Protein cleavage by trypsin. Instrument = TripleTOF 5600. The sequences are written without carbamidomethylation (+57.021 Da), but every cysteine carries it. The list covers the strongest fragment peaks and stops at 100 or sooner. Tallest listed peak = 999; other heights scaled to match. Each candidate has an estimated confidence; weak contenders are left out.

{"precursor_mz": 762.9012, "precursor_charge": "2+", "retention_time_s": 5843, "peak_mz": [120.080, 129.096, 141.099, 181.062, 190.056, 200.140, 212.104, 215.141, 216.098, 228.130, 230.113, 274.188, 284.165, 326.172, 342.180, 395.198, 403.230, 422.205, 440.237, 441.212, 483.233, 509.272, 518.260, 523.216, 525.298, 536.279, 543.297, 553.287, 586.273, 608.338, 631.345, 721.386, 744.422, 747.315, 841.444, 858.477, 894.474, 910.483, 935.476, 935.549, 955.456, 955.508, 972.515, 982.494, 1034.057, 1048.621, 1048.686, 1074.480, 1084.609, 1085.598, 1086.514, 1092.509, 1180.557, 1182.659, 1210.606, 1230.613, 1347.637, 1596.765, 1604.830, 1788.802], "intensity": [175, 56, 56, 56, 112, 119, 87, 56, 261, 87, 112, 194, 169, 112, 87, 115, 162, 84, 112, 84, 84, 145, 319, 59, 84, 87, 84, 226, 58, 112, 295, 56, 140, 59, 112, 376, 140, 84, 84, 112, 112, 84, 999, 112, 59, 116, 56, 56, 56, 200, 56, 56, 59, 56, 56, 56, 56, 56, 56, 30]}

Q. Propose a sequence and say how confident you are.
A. {"[Gln->pyro-Glu]-QITNINNLLDEVR": "99%"}

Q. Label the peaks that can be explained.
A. {"y2": 274.188, "y3": 403.230, "y4": 518.260, "y5": 631.345, "y6": 744.422, "y7": 858.477, "y8": 972.515, "y9": 1085.598, "y9++": 543.297, "b3": 326.172, "b8": 894.474, "y7-NH3": 841.444, "b4-H2O": 422.205, "b5-NH3": 536.279, "internal IT": 215.141, "internal TN": 216.098, "internal NIN": 342.180}

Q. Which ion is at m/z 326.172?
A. That peak, m/z 326.172, is b3: the first 3 residues (QIT), charge 1+.

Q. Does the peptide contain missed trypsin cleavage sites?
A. No missed cleavages.